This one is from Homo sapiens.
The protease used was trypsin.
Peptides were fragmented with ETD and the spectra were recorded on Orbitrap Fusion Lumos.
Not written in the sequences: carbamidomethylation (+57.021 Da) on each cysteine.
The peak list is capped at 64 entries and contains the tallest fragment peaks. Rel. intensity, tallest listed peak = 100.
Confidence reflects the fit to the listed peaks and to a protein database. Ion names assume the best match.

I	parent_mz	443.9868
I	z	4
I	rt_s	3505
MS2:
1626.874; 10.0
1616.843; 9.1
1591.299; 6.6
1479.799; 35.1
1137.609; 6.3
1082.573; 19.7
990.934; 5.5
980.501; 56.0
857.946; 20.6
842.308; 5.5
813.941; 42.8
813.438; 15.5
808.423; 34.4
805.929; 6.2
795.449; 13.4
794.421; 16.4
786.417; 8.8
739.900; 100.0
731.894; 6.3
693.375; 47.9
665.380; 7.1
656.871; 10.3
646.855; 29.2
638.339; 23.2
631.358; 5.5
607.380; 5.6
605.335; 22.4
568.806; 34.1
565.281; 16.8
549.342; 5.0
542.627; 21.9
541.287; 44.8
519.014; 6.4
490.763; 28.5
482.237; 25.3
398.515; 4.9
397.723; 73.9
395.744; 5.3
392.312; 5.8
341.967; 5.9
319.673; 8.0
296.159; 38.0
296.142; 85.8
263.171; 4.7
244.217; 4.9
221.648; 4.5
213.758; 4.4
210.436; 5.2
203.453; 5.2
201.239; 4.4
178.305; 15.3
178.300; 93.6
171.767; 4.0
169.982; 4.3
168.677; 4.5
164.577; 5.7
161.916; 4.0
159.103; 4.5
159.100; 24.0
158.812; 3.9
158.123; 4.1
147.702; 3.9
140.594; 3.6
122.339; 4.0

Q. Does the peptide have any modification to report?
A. No reportable modification.

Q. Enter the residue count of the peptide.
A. 13 amino acid residues.

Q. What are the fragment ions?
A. 739.900: c11++; 296.142: c2+; 397.723: z5++; 980.501: c8+; 693.375: c6+; 541.287: z7++; 296.159: z2+; 1479.799: z11+H+; 808.423: c12++; 568.806: c9++; 646.855: c10++; 482.237: z3+; 159.100: z1+; 638.339: z4+; 605.335: z8++; 542.627: z12+++; 1082.573: z7+H+; 565.281: c5+; 794.421: c7+; 813.438: z12++; 795.449: z5+H+; 1626.874: z12+H+; 319.673: z4++

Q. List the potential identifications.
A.
1. MFAPTKTWRRWHR [99%]

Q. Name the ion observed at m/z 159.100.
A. m/z 159.100 corresponds to z1+, i.e. the last residue (R), charge 1+.

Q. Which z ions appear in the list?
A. z1, z2, z3, z4, z5, z7, z8 and z12.

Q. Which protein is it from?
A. Large ribosomal subunit protein uL4 (RPL4, P36578), residues 101 to 113.